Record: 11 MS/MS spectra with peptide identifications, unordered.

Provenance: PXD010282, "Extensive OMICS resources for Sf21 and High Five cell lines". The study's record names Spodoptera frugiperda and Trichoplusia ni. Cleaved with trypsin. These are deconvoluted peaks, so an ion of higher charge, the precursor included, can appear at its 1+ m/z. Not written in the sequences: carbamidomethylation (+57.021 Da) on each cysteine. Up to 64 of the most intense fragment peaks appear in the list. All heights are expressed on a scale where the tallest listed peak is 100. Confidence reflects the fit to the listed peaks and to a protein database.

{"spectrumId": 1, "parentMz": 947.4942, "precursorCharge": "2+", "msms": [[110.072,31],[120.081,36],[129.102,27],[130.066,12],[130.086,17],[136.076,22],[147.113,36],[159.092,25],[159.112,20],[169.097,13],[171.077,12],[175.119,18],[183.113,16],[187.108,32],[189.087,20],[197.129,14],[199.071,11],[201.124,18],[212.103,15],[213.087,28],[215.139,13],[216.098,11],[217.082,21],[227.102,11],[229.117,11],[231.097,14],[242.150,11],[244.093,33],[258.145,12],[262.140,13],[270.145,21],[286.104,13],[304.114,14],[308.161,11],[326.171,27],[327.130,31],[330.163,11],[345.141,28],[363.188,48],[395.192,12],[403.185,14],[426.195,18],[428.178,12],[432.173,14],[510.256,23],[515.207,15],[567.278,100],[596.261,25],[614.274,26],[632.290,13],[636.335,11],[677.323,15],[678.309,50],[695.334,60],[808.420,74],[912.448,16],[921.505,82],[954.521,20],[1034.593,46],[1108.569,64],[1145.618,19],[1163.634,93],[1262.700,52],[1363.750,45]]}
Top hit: VSTDQTVEILLQGFSEK 99%
Modifications: none; Precursor error: +0.4 ppm; Bonds covered: 13 of 16; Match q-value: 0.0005
Fragment assignments: 147.113 is y1, 363.188 is y3, 510.256 is y4, 567.278 is y5, 695.334 is y6, 808.420 is y7, 921.505 is y8, 1034.593 is y9, 1163.634 is y10, 1262.700 is y11, 1363.750 is y12, 187.108 is b2, 403.185 is b4, 632.290 is b6, 129.102 is y1-H2O, 130.086 is y1-NH3, 258.145 is y2-H2O, 677.323 is y6-H2O, 678.309 is y6-NH3, 1145.618 is y10-H2O, 169.097 is b2-H2O, 270.145 is b3-H2O, 614.274 is b6-H2O, 159.112 is a2, 171.077 is int(ST-H2O), 183.113 is int(TV-H2O), 189.087 is int(ST), 199.071 is int(TD-H2O), 201.124 is int(TV), 216.098 is int(DQ-CO), 217.082 is int(TD), 229.117 is int(VE), 242.150 is int(LQ), 244.093 is int(DQ), 286.104 is int(STD-H2O), 304.114 is int(STD), 327.130 is int(TDQ-H2O), 330.163 is int(TVE), 345.141 is int(TDQ), 432.173 is int(STDQ), 120.081 is imm F

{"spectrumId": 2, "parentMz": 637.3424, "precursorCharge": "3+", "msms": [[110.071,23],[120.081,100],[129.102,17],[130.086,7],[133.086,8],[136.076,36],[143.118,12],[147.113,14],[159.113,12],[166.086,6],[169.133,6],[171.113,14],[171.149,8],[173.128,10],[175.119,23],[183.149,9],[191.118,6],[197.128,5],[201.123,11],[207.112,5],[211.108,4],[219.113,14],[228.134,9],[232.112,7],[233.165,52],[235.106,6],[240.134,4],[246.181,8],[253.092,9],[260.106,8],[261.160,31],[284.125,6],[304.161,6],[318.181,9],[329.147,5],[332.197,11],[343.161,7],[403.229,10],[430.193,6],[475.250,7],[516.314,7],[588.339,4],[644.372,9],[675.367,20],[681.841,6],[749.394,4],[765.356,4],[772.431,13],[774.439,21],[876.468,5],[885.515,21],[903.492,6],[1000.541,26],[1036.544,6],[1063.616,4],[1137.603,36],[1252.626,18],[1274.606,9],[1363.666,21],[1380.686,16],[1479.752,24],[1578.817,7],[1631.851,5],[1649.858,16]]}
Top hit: IFAVVQDHDLQQIVER 99%
Modifications: none; Precursor error: -0.2 ppm; Bonds covered: 14 of 15; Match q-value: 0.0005
Fragment assignments: 175.119 is y1, 304.161 is y2, 403.229 is y3, 516.314 is y4, 644.372 is y5, 772.431 is y6, 885.515 is y7, 1000.541 is y8, 1137.603 is y9, 1252.626 is y10, 1380.686 is y11, 1479.752 is y12, 1578.817 is y13, 1649.858 is y14, 261.160 is b2, 332.197 is b3, 1363.666 is y11-NH3, 681.841 is y11-H2O 2+, 1631.851 is y14-H2O, 233.165 is a2, 143.118 is int(AV-CO), 171.113 is int(AV), 191.118 is int(FA-CO), 219.113 is int(FA), 228.134 is int(VQ), 253.092 is int(DH), 318.181 is int(FAV), 343.161 is int(VQD), 110.071 is imm H, 120.081 is imm F

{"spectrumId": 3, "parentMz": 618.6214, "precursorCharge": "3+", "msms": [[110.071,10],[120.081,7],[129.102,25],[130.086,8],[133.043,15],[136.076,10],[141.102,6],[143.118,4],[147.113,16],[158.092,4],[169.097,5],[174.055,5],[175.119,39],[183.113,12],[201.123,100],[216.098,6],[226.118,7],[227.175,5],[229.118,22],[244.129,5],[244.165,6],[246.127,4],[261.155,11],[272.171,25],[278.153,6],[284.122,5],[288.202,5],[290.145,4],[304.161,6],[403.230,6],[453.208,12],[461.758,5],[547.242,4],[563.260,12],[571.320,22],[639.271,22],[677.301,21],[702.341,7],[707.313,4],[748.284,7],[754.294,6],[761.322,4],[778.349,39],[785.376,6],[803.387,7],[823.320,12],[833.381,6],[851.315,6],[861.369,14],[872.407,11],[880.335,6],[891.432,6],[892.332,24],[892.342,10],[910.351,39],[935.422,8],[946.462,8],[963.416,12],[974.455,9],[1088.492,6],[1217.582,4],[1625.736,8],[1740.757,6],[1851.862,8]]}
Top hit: LDSRTETCITNCVER 99%
Modifications: only the fixed ones; Precursor error: +0.9 ppm; Bonds covered: 11 of 14; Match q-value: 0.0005
Fragment assignments: 175.119 is y1, 304.161 is y2, 403.230 is y3, 563.260 is y4, 677.301 is y5, 778.349 is y6, 891.432 is y7, 1625.736 is y13, 1740.757 is y14, 229.118 is b2, 702.341 is b6, 803.387 is b7, 963.416 is b8, 158.092 is y1-NH3, 761.322 is y6-NH3, 785.376 is b7-H2O, 201.123 is a2, 935.422 is a8, 216.098 is int(TN), 133.043 is imm C(cam)

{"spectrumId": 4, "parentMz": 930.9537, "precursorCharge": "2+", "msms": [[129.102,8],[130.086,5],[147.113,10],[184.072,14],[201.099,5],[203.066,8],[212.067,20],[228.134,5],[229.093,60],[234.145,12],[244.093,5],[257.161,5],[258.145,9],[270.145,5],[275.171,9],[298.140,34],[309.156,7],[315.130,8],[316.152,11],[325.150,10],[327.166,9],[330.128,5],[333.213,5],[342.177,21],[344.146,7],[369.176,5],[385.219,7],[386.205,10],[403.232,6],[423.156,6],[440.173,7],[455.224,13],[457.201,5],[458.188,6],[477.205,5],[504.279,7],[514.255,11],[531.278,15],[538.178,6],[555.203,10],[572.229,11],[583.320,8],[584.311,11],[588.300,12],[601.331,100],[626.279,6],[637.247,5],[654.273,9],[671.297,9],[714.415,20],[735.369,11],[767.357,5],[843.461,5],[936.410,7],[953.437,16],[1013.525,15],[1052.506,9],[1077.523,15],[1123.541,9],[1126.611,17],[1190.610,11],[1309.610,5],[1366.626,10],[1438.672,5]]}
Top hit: NNLDDVIM(ox)SELPTQQK 99%
Modifications: oxidation on M8; Precursor error: -0.3 ppm; Bonds covered: 13 of 15; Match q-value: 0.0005
Fragment assignments: 147.113 is y1, 275.171 is y2, 403.232 is y3, 504.279 is y4, 601.331 is y5, 714.415 is y6, 843.461 is y7, 1077.523 is y9, 1190.610 is y10, 229.093 is b2, 342.177 is b3, 457.201 is b4, 572.229 is b5, 671.297 is b6, 129.102 is y1-H2O, 130.086 is y1-NH3, 257.161 is y2-H2O, 258.145 is y2-NH3, 385.219 is y3-H2O, 386.205 is y3-NH3, 583.320 is y5-H2O, 584.311 is y5-NH3, 1013.525 is y9-CH4SO, 1126.611 is y10-CH4SO, 212.067 is b2-NH3, 325.150 is b3-NH3, 440.173 is b4-NH3, 555.203 is b5-NH3, 654.273 is b6-NH3, 767.357 is b7-NH3, 201.099 is a2, 228.134 is int(NL), 309.156 is int(PTQ-H2O), 327.166 is int(PTQ), 330.128 is int(DDV), 344.146 is int(LDD), 455.224 is int(PTQQ), 458.188 is int(NLDD), 477.205 is int(IM(ox)SE)

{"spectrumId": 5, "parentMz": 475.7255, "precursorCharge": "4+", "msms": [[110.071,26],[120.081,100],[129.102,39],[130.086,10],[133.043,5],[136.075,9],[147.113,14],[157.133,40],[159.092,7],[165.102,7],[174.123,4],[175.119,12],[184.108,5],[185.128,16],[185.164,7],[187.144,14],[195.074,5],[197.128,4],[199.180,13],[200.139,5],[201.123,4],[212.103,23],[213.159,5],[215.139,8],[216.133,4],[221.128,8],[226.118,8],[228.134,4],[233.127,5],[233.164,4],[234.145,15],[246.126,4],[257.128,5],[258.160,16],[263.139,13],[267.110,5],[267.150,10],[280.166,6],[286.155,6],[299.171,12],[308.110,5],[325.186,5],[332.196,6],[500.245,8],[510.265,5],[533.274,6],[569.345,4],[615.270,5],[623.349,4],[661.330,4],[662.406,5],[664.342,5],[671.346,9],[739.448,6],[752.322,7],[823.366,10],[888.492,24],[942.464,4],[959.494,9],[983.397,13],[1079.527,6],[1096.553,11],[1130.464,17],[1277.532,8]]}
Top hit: AINPNIFFCAHDHESK 99%
Modifications: only the fixed ones; Precursor error: -0.2 ppm; Bonds covered: 11 of 15; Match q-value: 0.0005
Fragment assignments: 147.113 is y1, 234.145 is y2, 500.245 is y4, 615.270 is y5, 823.366 is y7, 983.397 is y8, 1130.464 is y9, 1277.532 is y10, 185.128 is b2, 299.171 is b3, 510.265 is b5, 623.349 is b6, 129.102 is y1-H2O, 130.086 is y1-NH3, 216.133 is y2-H2O, 157.133 is a2, 184.108 is int(NP-CO), 200.139 is int(IN-CO), 212.103 is int(NP), 228.134 is int(IN), 267.110 is int(HE), 325.186 is int(INP), 110.071 is imm H, 120.081 is imm F, 133.043 is imm C(cam)

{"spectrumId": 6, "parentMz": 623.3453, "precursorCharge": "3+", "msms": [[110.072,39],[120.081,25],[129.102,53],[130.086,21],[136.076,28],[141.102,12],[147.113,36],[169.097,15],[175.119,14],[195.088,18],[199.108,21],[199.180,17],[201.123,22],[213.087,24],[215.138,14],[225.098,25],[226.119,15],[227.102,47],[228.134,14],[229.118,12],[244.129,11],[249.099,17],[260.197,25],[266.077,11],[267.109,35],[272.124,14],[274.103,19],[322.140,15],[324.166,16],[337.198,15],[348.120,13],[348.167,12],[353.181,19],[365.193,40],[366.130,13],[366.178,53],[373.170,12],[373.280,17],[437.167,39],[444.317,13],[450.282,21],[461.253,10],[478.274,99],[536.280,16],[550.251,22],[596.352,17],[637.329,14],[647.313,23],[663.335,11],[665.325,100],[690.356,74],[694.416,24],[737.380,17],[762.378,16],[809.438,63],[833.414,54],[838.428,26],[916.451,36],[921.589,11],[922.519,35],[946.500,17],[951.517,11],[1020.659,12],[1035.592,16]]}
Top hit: EHVLGEPALLDSYALLK 99%
Modifications: none; Precursor error: +2.7 ppm; Bonds covered: 13 of 16; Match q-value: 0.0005
Fragment assignments: 147.113 is y1, 260.197 is y2, 373.280 is y3, 444.317 is y4, 694.416 is y6, 809.438 is y7, 922.519 is y8, 267.109 is b2, 366.178 is b3, 536.280 is b5, 665.325 is b6, 762.378 is b7, 833.414 is b8, 946.500 is b9, 129.102 is y1-H2O, 130.086 is y1-NH3, 249.099 is b2-H2O, 348.167 is b3-H2O, 461.253 is b4-H2O, 647.313 is b6-H2O, 637.329 is a6, 141.102 is int(PA-CO), 169.097 is int(PA), 199.108 is int(EP-CO), 201.123 is int(LD-CO), 227.102 is int(EP), 229.118 is int(LD), 322.140 is int(SYA), 348.120 is int(DSY-H2O), 366.130 is int(DSY), 437.167 is int(DSYA), 110.072 is imm H, 136.076 is imm Y

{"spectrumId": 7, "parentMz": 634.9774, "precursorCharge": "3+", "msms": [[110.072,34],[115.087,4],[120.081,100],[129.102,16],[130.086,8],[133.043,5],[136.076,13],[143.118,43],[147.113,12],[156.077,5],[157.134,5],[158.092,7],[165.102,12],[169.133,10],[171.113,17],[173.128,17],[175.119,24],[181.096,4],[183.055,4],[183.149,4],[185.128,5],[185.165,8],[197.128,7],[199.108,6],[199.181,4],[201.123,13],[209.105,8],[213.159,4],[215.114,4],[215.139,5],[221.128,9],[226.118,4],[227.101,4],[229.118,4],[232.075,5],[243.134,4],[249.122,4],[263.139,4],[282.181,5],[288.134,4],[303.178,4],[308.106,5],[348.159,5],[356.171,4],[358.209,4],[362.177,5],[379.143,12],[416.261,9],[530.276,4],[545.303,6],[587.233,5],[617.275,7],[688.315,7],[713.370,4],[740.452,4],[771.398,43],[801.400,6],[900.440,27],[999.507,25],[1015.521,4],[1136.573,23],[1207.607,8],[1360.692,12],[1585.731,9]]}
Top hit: GLFCAFAHVEPEELGAR 99%
Modifications: only the fixed ones; Precursor error: +0.5 ppm; Bonds covered: 11 of 16; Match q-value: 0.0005
Fragment assignments: 175.119 is y1, 303.178 is y3, 416.261 is y4, 545.303 is y5, 771.398 is y7, 900.440 is y8, 999.507 is y9, 1136.573 is y10, 1207.607 is y11, 1585.731 is y14, 171.113 is b2, 158.092 is y1-NH3, 143.118 is a2, 199.108 is int(EP-CO), 201.123 is int(VE-CO), 209.105 is int(AH), 215.139 is int(EL-CO), 227.101 is int(EP), 229.118 is int(VE), 232.075 is int(CA), 243.134 is int(EL), 308.106 is int(FC), 356.171 is int(FAH), 379.143 is int(FCA), 110.072 is imm H, 120.081 is imm F, 133.043 is imm C(cam)

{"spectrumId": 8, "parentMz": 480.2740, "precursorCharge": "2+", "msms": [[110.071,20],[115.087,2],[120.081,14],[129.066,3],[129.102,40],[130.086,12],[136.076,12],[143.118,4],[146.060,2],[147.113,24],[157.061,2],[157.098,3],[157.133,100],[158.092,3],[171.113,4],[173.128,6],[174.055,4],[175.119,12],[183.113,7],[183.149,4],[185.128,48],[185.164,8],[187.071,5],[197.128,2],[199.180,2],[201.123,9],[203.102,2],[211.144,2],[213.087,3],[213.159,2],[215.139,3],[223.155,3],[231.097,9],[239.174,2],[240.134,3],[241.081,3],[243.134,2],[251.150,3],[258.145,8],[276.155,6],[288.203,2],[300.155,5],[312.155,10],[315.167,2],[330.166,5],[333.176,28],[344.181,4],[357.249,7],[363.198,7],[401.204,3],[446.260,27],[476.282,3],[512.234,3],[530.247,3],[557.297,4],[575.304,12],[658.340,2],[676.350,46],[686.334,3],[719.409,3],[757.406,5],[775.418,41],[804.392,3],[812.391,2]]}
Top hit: ALVTELGEK 99%
Modifications: none; Precursor error: -0.1 ppm; Bonds covered: 7 of 8; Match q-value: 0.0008
Fragment assignments: 147.113 is y1, 276.155 is y2, 333.176 is y3, 446.260 is y4, 575.304 is y5, 676.350 is y6, 775.418 is y7, 185.128 is b2, 129.102 is y1-H2O, 130.086 is y1-NH3, 258.145 is y2-H2O, 315.167 is y3-H2O, 557.297 is y5-H2O, 658.340 is y6-H2O, 330.166 is y6-NH3 2+, 757.406 is y7-H2O, 157.133 is a2, 143.118 is int(LG-CO), 171.113 is int(LG), 173.128 is int(VT-CO), 183.113 is int(VT-H2O), 185.164 is int(LV-CO), 187.071 is int(GE), 201.123 is int(VT), 203.102 is int(TE-CO), 213.087 is int(TE-H2O), 213.159 is int(LV), 215.139 is int(EL-CO), 231.097 is int(TE), 243.134 is int(EL), 300.155 is int(ELG), 344.181 is int(TEL), 401.204 is int(TELG)

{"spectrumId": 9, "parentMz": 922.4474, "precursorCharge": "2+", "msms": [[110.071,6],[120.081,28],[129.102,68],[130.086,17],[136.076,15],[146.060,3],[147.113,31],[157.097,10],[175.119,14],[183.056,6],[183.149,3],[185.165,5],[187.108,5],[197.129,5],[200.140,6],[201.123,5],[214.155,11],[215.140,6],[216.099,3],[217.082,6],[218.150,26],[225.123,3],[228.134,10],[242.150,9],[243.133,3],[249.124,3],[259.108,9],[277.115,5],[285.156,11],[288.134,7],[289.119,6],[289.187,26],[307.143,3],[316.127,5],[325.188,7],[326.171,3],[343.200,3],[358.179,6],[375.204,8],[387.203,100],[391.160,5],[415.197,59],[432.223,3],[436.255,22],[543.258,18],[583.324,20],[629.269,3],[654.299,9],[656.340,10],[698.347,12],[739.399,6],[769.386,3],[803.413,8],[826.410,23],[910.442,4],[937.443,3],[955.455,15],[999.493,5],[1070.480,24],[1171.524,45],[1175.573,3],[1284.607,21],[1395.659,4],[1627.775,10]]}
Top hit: QFGVQLTDEGADFFAAK 99%
Modifications: none; Precursor error: +0.8 ppm; Bonds covered: 13 of 16; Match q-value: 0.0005
Fragment assignments: 147.113 is y1, 218.150 is y2, 289.187 is y3, 436.255 is y4, 583.324 is y5, 698.347 is y6, 769.386 is y7, 826.410 is y8, 955.455 is y9, 1070.480 is y10, 1171.524 is y11, 1284.607 is y12, 432.223 is b4, 129.102 is y1-H2O, 130.086 is y1-NH3, 200.140 is y2-H2O, 201.123 is y2-NH3, 937.443 is y9-H2O, 1395.659 is y13-NH3, 259.108 is b2-NH3, 316.127 is b3-NH3, 415.197 is b4-NH3, 543.258 is b5-NH3, 656.340 is b6-NH3, 157.097 is int(GV), 197.129 is int(LT-H2O), 214.155 is int(QL-CO), 215.140 is int(LT), 217.082 is int(TD), 228.134 is int(VQ), 242.150 is int(QL), 285.156 is int(GVQ), 325.188 is int(QLT-H2O), 343.200 is int(QLT), 391.160 is int(GADF), 120.081 is imm F

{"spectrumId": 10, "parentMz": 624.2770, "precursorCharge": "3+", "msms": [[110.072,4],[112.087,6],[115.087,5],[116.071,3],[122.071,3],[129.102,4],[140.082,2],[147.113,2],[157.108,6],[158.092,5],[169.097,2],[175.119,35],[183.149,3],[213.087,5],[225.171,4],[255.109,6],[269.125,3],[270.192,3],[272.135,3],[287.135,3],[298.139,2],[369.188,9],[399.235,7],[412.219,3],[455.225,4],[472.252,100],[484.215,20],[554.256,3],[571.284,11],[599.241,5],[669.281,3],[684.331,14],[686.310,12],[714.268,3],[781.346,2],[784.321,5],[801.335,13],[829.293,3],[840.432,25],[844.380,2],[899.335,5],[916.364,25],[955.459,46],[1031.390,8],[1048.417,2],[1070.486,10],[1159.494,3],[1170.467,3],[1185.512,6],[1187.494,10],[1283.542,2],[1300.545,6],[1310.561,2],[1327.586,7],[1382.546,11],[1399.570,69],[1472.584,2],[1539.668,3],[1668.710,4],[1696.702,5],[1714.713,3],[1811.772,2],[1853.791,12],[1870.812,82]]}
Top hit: RLEGDDDDDRPDPAER 99%
Modifications: none; Precursor error: +0.1 ppm; Bonds covered: 11 of 15; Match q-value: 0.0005
Fragment assignments: 175.119 is y1, 472.252 is y4, 684.331 is y6, 840.432 is y7, 955.459 is y8, 1070.486 is y9, 1185.512 is y10, 1300.545 is y11, 1472.584 is y13, 1714.713 is y15, 270.192 is b2, 399.235 is b3, 571.284 is b5, 686.310 is b6, 801.335 is b7, 916.364 is b8, 1031.390 is b9, 1187.494 is b10, 1399.570 is b12, 1696.702 is b15, 157.108 is y1-H2O, 158.092 is y1-NH3, 287.135 is y2-NH3, 455.225 is y4-NH3, 554.256 is b5-NH3, 669.281 is b6-NH3, 899.335 is b8-NH3, 1170.467 is b10-NH3, 1382.546 is b12-NH3, 1159.494 is a10, 1668.710 is a15, 1870.812 is p, 169.097 is int(PA), 213.087 is int(PD), 272.135 is int(DR), 298.139 is int(PAE), 369.188 is int(DRP), 484.215 is int(DDRP), 112.087 is imm R-NH3

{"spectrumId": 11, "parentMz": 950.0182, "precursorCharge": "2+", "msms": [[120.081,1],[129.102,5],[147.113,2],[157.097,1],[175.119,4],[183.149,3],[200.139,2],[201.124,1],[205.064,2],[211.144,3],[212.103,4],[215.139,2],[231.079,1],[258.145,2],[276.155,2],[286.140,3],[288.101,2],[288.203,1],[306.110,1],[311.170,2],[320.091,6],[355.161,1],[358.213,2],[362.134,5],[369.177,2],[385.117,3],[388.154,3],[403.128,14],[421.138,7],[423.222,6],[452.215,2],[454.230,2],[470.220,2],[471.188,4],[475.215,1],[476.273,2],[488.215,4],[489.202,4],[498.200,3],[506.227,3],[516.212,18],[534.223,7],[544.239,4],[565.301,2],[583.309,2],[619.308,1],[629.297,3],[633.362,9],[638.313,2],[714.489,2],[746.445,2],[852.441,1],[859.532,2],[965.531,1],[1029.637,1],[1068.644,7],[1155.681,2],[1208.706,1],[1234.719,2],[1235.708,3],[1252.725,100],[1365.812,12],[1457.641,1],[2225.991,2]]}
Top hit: DGM(ox)TLIPSPQEVTLILR 99%
Modifications: oxidation on M3; Precursor error: +1.9 ppm; Bonds covered: 9 of 16; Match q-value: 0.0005
Fragment assignments: 175.119 is y1, 288.203 is y2, 714.489 is y6, 1068.644 is y9, 1155.681 is y10, 1252.725 is y11, 1365.812 is y12, 320.091 is b3, 421.138 is b4, 534.223 is b5, 1234.719 is y11-H2O, 1235.708 is y11-NH3, 403.128 is b4-H2O, 516.212 is b5-H2O, 583.309 is b6-CH4SO, 629.297 is b6-H2O, 506.227 is a5, 183.149 is int(IP-CO), 201.124 is int(VT), 205.064 is int(GM(ox)), 211.144 is int(IP), 215.139 is int(TL), 288.101 is int(GM(ox)T-H2O), 306.110 is int(GM(ox)T), 355.161 is int(PQE), 454.230 is int(PQEV), 638.313 is int(PSPQEV)